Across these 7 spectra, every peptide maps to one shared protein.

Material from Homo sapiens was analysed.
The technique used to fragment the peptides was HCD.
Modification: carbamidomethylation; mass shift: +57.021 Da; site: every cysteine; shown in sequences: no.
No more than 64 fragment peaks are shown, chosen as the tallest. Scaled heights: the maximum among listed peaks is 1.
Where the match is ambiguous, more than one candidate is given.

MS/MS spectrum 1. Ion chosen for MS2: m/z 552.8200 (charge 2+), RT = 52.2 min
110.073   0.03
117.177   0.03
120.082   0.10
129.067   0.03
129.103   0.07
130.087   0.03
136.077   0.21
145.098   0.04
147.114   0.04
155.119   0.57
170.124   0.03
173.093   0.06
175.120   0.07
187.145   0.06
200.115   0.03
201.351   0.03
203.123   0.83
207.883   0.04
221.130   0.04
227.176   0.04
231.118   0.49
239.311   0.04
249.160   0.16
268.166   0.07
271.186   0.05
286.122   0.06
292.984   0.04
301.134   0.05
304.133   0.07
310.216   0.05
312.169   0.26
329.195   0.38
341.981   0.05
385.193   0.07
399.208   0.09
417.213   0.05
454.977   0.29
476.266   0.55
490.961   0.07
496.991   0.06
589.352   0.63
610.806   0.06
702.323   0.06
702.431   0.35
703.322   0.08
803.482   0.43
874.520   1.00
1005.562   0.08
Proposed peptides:
  VMATLLFPGR, 0.99
Annotation: 175.120: y1, 329.195: y3, 476.266: y4, 589.352: y5, 702.431: y6, 803.482: y7, 874.520: y8, 1005.562: y9, 231.118: b2, 312.169: y3-NH3, 385.193: b4-H2O, 203.123: a2, 145.098: int AT-CO, 173.093: int AT, 227.176: int LL, 286.122: int MAT-H2O, 304.133: int MAT, 120.082: immonium F

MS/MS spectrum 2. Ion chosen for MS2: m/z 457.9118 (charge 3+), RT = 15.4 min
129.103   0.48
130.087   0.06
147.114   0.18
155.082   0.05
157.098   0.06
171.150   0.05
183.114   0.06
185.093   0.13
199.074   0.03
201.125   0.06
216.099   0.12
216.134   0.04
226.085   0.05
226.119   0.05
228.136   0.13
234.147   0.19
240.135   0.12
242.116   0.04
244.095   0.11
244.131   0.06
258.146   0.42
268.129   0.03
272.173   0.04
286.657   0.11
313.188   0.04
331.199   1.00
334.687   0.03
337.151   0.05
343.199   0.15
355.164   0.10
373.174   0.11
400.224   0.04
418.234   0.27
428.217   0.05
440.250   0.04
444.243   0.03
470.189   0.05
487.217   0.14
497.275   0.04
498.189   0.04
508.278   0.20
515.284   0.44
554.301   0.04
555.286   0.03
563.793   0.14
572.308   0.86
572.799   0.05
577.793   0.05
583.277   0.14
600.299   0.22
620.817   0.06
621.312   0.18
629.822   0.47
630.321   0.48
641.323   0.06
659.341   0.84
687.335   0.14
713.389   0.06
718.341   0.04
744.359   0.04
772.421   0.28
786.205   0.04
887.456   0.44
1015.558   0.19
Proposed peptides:
  INEKDISGPSPSK, 0.99
Annotation: 147.114: y1, 234.147: y2, 331.199: y3, 418.234: y4, 515.284: y5, 258.146: y5(2+), 572.308: y6, 286.657: y6(2+), 659.341: y7, 772.421: y8, 887.456: y9, 1015.558: y10, 508.278: y10(2+), 572.799: y11(2+), 629.822: y12(2+), 228.136: b2, 600.299: b5, 713.389: b6, 129.103: y1-H2O, 130.087: y1-NH3, 216.134: y2-H2O, 313.188: y3-H2O, 157.098: y3-H2O(2+), 400.224: y4-H2O, 497.275: y5-H2O, 554.301: y6-H2O, 555.286: y6-NH3, 641.323: y7-H2O, 563.793: y11-H2O(2+), 620.817: y12-H2O(2+), 621.312: y12-NH3(2+), 583.277: b5-NH3, 155.082: int GP, 183.114: int IS-H2O, 185.093: int PS, 201.125: int IS, 216.099: int NE-CO, 226.085: int NE-H2O, 242.116: int SGP, 244.095: int NE, 244.131: int KD, 355.164: int EKD-H2O, 373.174: int EKD, 487.217: int NEKD, 630.321: y12(2+)+i

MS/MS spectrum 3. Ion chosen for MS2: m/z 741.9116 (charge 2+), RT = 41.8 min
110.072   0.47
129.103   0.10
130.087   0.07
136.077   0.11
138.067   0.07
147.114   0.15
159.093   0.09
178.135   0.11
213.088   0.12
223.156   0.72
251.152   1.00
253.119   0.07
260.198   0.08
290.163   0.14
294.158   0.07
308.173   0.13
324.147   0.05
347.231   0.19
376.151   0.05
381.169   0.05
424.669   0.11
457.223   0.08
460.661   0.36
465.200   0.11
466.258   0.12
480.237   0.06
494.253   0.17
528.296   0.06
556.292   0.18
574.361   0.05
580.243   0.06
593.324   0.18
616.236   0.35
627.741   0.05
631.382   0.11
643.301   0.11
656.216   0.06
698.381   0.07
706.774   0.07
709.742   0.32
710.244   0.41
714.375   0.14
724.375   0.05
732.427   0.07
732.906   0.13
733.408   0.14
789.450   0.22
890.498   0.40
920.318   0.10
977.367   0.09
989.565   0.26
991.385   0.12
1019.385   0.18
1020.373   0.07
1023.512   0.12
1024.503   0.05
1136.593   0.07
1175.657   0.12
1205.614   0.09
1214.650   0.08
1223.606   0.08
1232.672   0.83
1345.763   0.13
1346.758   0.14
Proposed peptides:
  HLGWVTGTGGGISLK, 0.99
Annotation: 147.114: y1, 260.198: y2, 347.231: y3, 574.361: y6, 631.382: y7, 732.427: y8, 789.450: y9, 890.498: y10, 989.565: y11, 1175.657: y12, 1232.672: y13, 1345.763: y14, 251.152: b2, 308.173: b3, 494.253: b4, 593.324: b5, 1023.512: b11, 1136.593: b12, 129.103: y1-H2O, 130.087: y1-NH3, 1214.650: y13-H2O, 290.163: b3-H2O, 1205.614: b13-H2O, 223.156: a2, 466.258: a4, 732.906: parent-H2O(2+), 110.072: immonium H, 159.093: immonium W, 733.408: parent-H2O(2+)+i, 1346.758: y14+i

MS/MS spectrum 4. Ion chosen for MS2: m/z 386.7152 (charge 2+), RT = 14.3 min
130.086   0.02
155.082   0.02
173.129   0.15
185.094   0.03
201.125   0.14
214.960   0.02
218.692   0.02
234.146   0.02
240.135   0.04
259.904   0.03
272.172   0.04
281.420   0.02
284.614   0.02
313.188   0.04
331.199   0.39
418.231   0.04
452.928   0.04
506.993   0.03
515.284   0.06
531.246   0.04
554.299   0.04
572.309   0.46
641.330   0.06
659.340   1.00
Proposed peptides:
  ISGPSPSK, 0.99
Annotation: 234.146: y2, 331.199: y3, 418.231: y4, 515.284: y5, 572.309: y6, 659.340: y7, 201.125: b2, 130.086: y1-NH3, 313.188: y3-H2O, 554.299: y6-H2O, 641.330: y7-H2O, 240.135: b3-H2O, 173.129: a2, 155.082: int GP, 185.094: int PS

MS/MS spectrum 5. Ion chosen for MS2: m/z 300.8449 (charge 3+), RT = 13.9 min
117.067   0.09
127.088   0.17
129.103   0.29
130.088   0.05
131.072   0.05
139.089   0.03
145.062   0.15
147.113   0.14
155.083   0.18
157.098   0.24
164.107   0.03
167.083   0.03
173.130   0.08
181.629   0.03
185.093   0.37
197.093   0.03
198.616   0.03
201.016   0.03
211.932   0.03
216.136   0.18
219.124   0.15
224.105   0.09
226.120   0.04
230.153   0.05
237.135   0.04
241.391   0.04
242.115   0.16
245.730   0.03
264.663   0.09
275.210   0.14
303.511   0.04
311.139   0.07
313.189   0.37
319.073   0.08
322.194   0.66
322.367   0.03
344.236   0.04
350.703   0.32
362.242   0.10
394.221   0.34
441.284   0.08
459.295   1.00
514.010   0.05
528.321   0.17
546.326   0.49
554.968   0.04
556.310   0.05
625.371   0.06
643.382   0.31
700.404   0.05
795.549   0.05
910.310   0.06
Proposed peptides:
  ISGPSPSKK, 0.99
Annotation: 147.113: y1, 275.210: y2, 362.242: y3, 459.295: y4, 230.153: y4(2+), 546.326: y5, 643.382: y6, 322.194: y6(2+), 700.404: y7, 350.703: y7(2+), 394.221: y8(2+), 129.103: y1-H2O, 130.088: y1-NH3, 441.284: y4-H2O, 528.321: y5-H2O, 264.663: y5-H2O(2+), 625.371: y6-H2O, 313.189: y6-H2O(2+), 173.130: a2, 117.067: int SG-CO, 127.088: int GP-CO, 145.062: int SG, 155.083: int GP, 157.098: int PS-CO, 167.083: int PS-H2O, 185.093: int PS, 216.136: int SK, 224.105: int SGP-H2O, 242.115: int SGP

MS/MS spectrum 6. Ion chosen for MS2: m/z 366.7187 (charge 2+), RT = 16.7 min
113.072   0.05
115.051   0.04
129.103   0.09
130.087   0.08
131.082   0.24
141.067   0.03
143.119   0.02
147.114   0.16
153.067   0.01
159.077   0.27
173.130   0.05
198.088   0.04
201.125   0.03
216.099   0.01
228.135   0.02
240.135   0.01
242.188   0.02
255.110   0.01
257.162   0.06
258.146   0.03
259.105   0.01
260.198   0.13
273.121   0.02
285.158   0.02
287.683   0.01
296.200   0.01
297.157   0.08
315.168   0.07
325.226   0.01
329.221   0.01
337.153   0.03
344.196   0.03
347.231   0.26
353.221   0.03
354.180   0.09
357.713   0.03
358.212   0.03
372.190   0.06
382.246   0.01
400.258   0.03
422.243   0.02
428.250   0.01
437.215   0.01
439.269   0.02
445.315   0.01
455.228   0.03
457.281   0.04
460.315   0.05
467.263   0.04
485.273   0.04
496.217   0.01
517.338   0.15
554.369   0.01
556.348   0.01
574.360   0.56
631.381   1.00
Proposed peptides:
  TGGGISLK, 0.99
Annotation: 147.114: y1, 260.198: y2, 347.231: y3, 460.315: y4, 517.338: y5, 574.360: y6, 287.683: y6(2+), 631.381: y7, 159.077: b2, 216.099: b3, 273.121: b4, 129.103: y1-H2O, 130.087: y1-NH3, 242.188: y2-H2O, 329.221: y3-H2O, 556.348: y6-H2O, 141.067: b2-H2O, 198.088: b3-H2O, 255.110: b4-H2O, 455.228: b6-H2O, 131.082: a2, 357.713: parent-H2O(2+), 115.051: int GG, 173.130: int IS-CO, 201.125: int IS, 228.135: int GGI, 240.135: int GIS-H2O, 258.146: int GIS, 285.158: int GGGI, 315.168: int GGIS

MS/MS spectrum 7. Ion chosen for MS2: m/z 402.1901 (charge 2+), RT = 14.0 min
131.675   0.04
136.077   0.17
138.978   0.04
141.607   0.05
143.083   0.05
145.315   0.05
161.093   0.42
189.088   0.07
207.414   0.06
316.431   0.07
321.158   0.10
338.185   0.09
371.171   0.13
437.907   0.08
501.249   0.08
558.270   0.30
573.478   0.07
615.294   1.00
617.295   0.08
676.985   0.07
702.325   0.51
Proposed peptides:
  TSGGYYR, 0.99
Annotation: 338.185: y2, 501.249: y3, 558.270: y4, 615.294: y5, 702.325: y6, 189.088: b2, 321.158: y2-NH3, 161.093: a2, 136.077: immonium Y

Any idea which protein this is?
Methylthioribulose-1-phosphate dehydratase (APIP, Q96GX9).

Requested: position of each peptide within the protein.
HLGWVTGTGGGISLK (37-51), TGGGISLK (44-51), INEKDISGPSPSK (78-90), ISGPSPSK (83-90), ISGPSPSKK (83-91), VMATLLFPGR (122-131), TSGGYYR (148-154).

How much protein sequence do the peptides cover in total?
Residue count: 46 covered of 242 total (19%).